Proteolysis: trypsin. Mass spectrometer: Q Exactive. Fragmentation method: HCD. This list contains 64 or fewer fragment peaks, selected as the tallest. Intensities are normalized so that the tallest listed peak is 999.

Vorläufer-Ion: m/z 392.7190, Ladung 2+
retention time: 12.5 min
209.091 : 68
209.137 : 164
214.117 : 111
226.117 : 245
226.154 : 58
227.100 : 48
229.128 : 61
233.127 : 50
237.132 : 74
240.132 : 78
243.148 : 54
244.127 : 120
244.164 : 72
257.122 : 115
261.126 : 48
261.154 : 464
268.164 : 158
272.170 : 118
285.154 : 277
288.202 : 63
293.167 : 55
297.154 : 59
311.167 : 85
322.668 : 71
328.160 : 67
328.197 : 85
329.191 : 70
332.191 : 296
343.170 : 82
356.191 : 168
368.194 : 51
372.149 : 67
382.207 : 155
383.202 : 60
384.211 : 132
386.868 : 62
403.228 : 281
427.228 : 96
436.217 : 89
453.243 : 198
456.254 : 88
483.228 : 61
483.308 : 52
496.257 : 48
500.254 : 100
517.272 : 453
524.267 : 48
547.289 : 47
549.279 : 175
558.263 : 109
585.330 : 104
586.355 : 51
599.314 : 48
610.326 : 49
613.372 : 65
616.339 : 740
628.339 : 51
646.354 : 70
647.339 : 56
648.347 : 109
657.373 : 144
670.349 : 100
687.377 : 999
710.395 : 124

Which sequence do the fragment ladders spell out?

Precursor: m/z 392.7190; charge: 2+; neutral mass: 783.423 Da.

y series | from C-terminus | start H2O + H+ (19.018):
y2 261.154: +242.136 = possibly E + L/I, or K + N (order not shown)
y3 332.191: +71.037 = A
y4 403.228: +71.037 = A
y5 517.272: +114.044 = N
y6 616.339: +99.067 = V
y7 687.377: +71.038 = A
Delta mass, final y ion to intact peptide (MH+): 97.05 = P

Start at 1.007 (a proton) and follow the b series from the N-terminus:
b? 268.164: +267.157 = a stretch of undetermined residues
b? 382.207: +114.043 = N
b? 453.243: +71.036 = A
Remainder from the last b ion to MH+ minus water: 313.18 = a stretch of undetermined residues

These steps get as far as PAVNAA[gap 242.136], leaving the gaps open.

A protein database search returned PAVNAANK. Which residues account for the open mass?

The gap of 242.136 is NK, calculated 242.138.
The peptide's calculated mass is 783.424 Da.

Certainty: 99%
Fragment annotation:
- y2 +NK, 261.154
- y3 +A, 332.191
- y4 +A, 403.228
- y5 +N, 517.272
- y6 +V, 616.339
- y7 +A, 687.377
- b3 +PAV, 268.164
- b4 +N, 382.207
- b5 +A, 453.243
- y2-NH3, 244.127
- y6-NH3, 599.314
- y7-NH3, 670.349
- b5-NH3, 436.217
- internal VN, 214.117
- internal NAA, 257.122
- internal AVN, 285.154
- internal AVNA, 356.191